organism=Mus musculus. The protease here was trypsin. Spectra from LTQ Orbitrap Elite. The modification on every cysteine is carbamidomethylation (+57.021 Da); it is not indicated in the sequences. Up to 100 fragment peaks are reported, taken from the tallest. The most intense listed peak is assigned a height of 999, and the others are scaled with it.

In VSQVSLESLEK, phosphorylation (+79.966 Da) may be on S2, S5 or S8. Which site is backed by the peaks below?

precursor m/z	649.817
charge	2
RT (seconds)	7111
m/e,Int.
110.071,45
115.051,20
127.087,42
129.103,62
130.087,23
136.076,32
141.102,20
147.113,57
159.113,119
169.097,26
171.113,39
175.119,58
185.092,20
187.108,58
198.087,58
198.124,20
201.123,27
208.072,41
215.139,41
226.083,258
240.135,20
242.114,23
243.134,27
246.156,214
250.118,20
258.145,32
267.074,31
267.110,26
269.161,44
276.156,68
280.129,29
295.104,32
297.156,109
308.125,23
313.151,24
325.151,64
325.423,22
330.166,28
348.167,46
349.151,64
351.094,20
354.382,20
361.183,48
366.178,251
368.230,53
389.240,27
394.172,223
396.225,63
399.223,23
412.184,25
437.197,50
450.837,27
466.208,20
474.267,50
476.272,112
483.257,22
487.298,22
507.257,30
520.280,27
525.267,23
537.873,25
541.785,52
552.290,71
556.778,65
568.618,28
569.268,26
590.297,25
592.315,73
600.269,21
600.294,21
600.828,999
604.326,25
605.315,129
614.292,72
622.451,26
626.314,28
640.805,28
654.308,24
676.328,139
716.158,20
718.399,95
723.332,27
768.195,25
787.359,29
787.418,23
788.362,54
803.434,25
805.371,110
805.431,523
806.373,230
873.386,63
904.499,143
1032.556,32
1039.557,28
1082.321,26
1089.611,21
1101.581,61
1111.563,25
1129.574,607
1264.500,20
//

S2, not S5, is consistent with y7+ at 805.431, y8+ at 904.499 and y9+ at 1032.556. The fragment evidence, y5+ at 605.315, y7+ at 805.431 and y8+ at 904.499, agrees with S2 but not with S8. The modified site is S2, giving VS[Phospho]QVSLESLEK.

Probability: 99%
Matched peaks: 129.103 y1-H2O+ | 130.087 y1-NH3+ | 147.113 y1+ | 169.097 b2-H3PO4+ | 258.145 y2-H2O+ | 267.074 b2+ | 276.156 y2+ | 297.156 b3-H3PO4+ | 330.166 internal-SLE | 389.240 y3+ | 396.225 b4-H3PO4+ | 476.272 y4+ | 483.257 b5-H3PO4+ | 600.828 prec-H3PO4++ | 605.315 y5+ | 640.805 prec-H2O++ | 718.399 y6+ | 787.418 y7-H2O+ | 805.431 y7+ | 904.499 y8+ | 1032.556 y9+ | 1101.581 y10-H3PO4+